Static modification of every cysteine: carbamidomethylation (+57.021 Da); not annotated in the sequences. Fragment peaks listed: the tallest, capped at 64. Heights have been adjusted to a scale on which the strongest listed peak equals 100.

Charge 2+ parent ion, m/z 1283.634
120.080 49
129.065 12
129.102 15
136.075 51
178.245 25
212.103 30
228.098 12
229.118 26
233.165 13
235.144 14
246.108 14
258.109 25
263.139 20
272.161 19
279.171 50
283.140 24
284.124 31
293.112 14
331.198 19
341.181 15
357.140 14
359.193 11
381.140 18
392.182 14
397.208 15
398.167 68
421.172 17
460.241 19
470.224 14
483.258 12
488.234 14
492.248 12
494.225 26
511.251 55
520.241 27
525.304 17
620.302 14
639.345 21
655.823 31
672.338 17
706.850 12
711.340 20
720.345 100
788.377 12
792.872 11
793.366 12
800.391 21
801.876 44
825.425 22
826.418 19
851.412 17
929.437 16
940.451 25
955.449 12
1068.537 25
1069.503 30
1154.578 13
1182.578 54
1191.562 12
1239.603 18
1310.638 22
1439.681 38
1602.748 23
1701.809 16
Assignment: NPADLKWDEIGAEYVVESTGLFL 99%
Theoretical neutral mass: 2565.2639 Da
Explained intensity: 78%
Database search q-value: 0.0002
Measured neutral mass: 2565.253 Da
Termini: one end was not made by the enzyme
Peak identities: {"120.08": "Imm-F", "129.07": "int(GA)", "136.08": "Imm-Y", "212.10": "b2", "228.10": "int(STG-H2O)", "229.12": "int(DL)", "235.14": "int(YV-CO)", "246.11": "int(STG)", "258.11": "int(GAE)", "263.14": "int(YV)", "272.16": "int(TGL)", "279.17": "y2", "283.14": "b3", "284.12": "int(PAD)", "293.11": "int(EY)", "359.19": "int(STGL)", "381.14": "b4-NH3", "392.18": "int(EYV)", "397.21": "int(PADL)", "398.17": "b4", "421.17": "int(GAEY)", "483.26": "a5", "494.23": "b5-NH3", "511.25": "b5", "525.30": "int(PADLK)", "620.30": "b11^2", "639.35": "b6", "655.82": "b12^2", "711.34": "b13-H2O^2", "720.35": "b13^2", "792.87": "b14-H2O^2", "793.37": "b14-NH3^2", "801.88": "b14^2", "825.43": "b7", "851.41": "b15^2", "940.45": "b8", "1069.50": "b9", "1154.58": "a10", "1182.58": "b10", "1239.60": "b11", "1310.64": "b12", "1439.68": "b13", "1602.75": "b14", "1701.81": "b15"}

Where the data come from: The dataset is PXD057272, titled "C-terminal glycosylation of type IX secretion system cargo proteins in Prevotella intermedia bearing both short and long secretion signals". The sample was prepared from Prevotella intermedia ATCC 25611 = DSM 20706. Experimental condition: strain: ATCC 25611; medium: brain-heart infusion and tryptic soy broth with hemin, vitamin K and cysteine; time: 24 h growth. Protein digestion was performed with trypsin. Tandem mass spectra were obtained on Orbitrap Fusion Lumos.